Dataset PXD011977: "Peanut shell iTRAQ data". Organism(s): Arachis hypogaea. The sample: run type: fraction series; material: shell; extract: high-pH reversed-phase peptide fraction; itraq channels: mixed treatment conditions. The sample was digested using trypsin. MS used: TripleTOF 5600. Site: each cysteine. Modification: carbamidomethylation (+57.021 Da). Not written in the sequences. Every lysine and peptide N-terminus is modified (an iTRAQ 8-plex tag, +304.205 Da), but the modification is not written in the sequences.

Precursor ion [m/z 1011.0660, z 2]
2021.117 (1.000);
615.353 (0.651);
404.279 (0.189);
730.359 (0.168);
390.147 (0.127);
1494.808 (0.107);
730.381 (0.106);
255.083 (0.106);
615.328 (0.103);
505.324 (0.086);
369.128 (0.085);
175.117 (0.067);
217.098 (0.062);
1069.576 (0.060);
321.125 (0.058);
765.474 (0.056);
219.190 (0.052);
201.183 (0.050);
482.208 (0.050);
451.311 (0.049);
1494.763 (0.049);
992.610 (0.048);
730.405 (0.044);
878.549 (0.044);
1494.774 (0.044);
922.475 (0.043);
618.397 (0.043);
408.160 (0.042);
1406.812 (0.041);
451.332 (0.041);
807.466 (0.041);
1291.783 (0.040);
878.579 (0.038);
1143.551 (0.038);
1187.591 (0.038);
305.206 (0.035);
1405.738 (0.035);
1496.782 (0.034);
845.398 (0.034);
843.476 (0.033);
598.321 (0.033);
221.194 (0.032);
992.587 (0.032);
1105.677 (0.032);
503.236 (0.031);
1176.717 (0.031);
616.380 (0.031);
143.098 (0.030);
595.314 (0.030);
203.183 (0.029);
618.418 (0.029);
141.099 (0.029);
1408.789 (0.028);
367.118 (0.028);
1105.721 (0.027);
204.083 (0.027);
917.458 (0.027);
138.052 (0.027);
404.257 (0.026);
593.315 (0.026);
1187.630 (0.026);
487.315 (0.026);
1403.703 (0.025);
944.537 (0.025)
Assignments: 175.12 (y1) | 615.35 (y5) | 730.38 (y6) | 845.40 (y7) | 1143.55 (y10) | 1403.70 (y12) | 404.28 (b1) | 505.32 (b2) | 618.42 (b3) | 765.47 (b4) | 878.58 (b5) | 992.61 (b6) | 1105.68 (b7) | 1176.72 (b8) | 598.32 (y5-NH3) | 487.32 (b2-H2O) | 2021.12 (p)
Potential peptides:
* VTLFLNLAN[Deamidated]DPTIER [confident, 99%]
Mods: deamidation on N9; Molecular formula: C84[13C]7H149N22[15N]O28; Backbone bonds with an ion: 11 of 14; Precursor neutral mass: 2020.117 Da; Order not fixed by the main ion series: P11-E14